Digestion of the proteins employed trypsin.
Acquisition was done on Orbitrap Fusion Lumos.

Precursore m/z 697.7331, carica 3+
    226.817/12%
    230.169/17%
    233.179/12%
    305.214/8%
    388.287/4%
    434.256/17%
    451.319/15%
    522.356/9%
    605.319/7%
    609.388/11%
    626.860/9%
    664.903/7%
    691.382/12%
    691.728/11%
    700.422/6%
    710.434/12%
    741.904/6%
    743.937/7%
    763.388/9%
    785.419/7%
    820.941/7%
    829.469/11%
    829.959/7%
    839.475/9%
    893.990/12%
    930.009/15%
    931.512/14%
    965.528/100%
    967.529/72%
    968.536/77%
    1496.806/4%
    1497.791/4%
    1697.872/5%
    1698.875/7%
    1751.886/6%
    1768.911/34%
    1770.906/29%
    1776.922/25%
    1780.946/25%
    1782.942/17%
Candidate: [TMTpro]-EGNSAGK[TMTpro]ETSAK[TMTpro], firm
Modified residues: a TMTpro tag on the N-terminus, a TMTpro tag on K7 and a TMTpro tag on K12
Precursor error: -0.7 ppm
Backbone bonds with an ion: 9 of 11
Stretches of unproven order: G2-N3, G6-K7
Assigned peaks:
434.256	b1
451.319	y1
691.382	b8^2+
710.434	y4
609.388	y3
829.469	y11^2+
691.728	precursor-H2O^3+
839.475	y5
522.356	y2
626.860	b7^2+
763.388	b5
305.214	intact tag
743.937	y9^2+
605.319	b3
664.903	y7^2+
820.941	b11^2+
785.419	b10^2+
741.904	b9^2+
700.422	y8^2+